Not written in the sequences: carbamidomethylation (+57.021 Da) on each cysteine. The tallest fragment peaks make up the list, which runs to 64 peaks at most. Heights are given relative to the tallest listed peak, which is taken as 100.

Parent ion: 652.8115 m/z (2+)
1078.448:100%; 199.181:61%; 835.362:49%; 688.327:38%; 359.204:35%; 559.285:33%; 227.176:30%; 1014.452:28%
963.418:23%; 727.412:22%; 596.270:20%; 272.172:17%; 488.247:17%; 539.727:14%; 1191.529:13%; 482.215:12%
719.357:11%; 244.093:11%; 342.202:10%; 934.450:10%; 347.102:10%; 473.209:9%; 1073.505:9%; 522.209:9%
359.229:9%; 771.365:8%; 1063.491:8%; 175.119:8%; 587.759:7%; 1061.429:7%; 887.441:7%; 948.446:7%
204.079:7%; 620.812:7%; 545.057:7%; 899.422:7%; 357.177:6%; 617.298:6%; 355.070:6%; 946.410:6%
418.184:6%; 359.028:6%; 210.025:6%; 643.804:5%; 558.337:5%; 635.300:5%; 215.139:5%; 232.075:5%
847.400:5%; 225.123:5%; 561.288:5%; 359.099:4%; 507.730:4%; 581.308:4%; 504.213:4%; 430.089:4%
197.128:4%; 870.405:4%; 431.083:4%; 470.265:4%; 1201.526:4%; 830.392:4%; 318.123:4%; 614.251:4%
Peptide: ILDQM(ox)EAESPR
Certainty: high
Mods: oxidation on M5; Monoisotopic mass: 1303.6078 Da; Precursor error: +0.5 ppm; Intensity explained: 74%; Cleavages seen: 10 of 10; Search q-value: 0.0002; Species: Dehalococcoides mccartyi; Measured neutral mass: 1303.608 Da; Residues the ladder does not order: none
Labelled peaks:
1078.448:100% <y9>; 199.181:61% <a2>; 835.362:49% <y7>; 688.327:38% <y6>; 359.204:35% <y3>; 559.285:33% <y5>; 227.176:30% <b2>; 1014.452:28% <y9-CH4SO>
963.418:23% <y8>; 727.412:22% <n/a>; 596.270:20% <y10++>; 272.172:17% <y2>; 488.247:17% <y4>; 539.727:14% <y9++>; 1191.529:13% <y10>; 482.215:12% <y8++>
719.357:11% <n/a>; 244.093:11% <DQ internal>; 342.202:10% <b3>; 934.450:10% <n/a>; 347.102:10% <n/a>; 473.209:9% <y8-H2O++>; 1073.505:9% <n/a>; 522.209:9% <n/a>
359.229:9% <n/a>; 771.365:8% <y7-CH4SO>; 1063.491:8% <n/a>; 175.119:8% <y1>; 587.759:7% <y10-NH3++>; 1061.429:7% <y9-NH3>; 887.441:7% <n/a>; 948.446:7% <n/a>
204.079:7% <n/a>; 620.812:7% <precursor-CH4SO++>; 545.057:7% <n/a>; 899.422:7% <y8-CH4SO>; 357.177:6% <LDQ internal>; 617.298:6% <b5>; 355.070:6% <n/a>; 946.410:6% <n/a>
418.184:6% <y7++>; 359.028:6% <n/a>; 210.025:6% <n/a>; 643.804:5% <precursor-H2O++>; 558.337:5% <n/a>; 635.300:5% <n/a>; 215.139:5% <n/a>; 232.075:5% <n/a>
847.400:5% <n/a>; 225.123:5% <n/a>; 561.288:5% <n/a>; 359.099:4% <n/a>; 507.730:4% <y9-CH4SO++>; 581.308:4% <n/a>; 504.213:4% <LDQM(ox) internal>; 430.089:4% <n/a>
197.128:4% <n/a>; 870.405:4% <n/a>; 431.083:4% <n/a>; 470.265:4% <b4>; 1201.526:4% <n/a>; 830.392:4% <n/a>; 318.123:4% <n/a>; 614.251:4% <n/a>
Apparently also in the isolation window: ELESQSADLDAK/2 at m/z 653.31, with y5 561.288, y7 719.357, y9 934.450, y10 1063.491

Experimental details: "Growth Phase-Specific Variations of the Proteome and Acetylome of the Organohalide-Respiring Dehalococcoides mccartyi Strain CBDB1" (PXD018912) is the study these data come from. Species sampled: Dehalococcoides mccartyi CBDB1. Recorded for this sample: strain: CBDB1; material: cells; medium: carbonate-buffered synthetic medium with acetate, hydrogen and 1,2,3-trichlorobenzene. The proteins underwent trypsin digestion.